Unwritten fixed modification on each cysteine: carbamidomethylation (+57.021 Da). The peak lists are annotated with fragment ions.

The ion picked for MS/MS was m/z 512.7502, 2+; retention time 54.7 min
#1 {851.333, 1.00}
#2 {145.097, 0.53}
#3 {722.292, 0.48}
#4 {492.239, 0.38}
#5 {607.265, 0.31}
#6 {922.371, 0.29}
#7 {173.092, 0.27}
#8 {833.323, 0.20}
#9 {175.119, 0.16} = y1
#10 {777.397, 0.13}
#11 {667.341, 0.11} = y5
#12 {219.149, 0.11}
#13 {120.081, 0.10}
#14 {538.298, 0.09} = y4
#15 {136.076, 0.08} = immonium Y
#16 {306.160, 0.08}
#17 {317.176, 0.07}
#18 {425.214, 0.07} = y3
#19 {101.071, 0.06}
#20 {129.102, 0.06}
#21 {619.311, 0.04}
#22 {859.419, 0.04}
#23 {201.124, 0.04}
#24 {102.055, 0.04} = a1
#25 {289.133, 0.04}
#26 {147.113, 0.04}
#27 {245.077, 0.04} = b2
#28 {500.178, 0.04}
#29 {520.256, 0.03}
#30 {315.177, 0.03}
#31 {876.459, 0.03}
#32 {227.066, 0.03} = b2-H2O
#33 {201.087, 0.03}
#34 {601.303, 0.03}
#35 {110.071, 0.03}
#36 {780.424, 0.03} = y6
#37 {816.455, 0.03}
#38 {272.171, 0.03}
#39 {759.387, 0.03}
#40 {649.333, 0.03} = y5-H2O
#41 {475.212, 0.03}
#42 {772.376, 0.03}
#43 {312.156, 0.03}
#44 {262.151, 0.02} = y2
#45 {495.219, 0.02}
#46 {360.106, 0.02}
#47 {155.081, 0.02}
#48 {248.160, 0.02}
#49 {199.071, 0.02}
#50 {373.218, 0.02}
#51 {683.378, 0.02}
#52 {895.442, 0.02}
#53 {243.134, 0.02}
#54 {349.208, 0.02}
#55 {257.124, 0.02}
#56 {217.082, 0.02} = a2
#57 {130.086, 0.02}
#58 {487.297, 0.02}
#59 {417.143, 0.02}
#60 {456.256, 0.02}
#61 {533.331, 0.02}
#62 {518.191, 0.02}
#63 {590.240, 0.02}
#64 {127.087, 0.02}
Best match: EDIEIYSR
ID confidence: high
Runners-up: -
PTMs: none | Calculated monoisotopic mass: 1023.4873 Da | Intensity explained: 13% | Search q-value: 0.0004 | Neutral mass: 1023.486 Da | Stretches of unproven order: E1-D2
Probably mixed in: TAEDDWMR, charge 2, m/z 512.21; its peaks: b2 173.092, y2 306.160, y3 492.239, y4 607.265, y5 722.292, y6 851.333, y7 922.371

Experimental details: Conditions of this sample: organism: Cuerna striata; material: spermatostyles (pooled from several males); extract: SDS-PAGE gel slice, in-gel tryptic digest; fraction: gel slice 3. Proteolytic enzyme: trypsin. The experiment used Orbitrap Fusion Lumos as its mass spectrometer.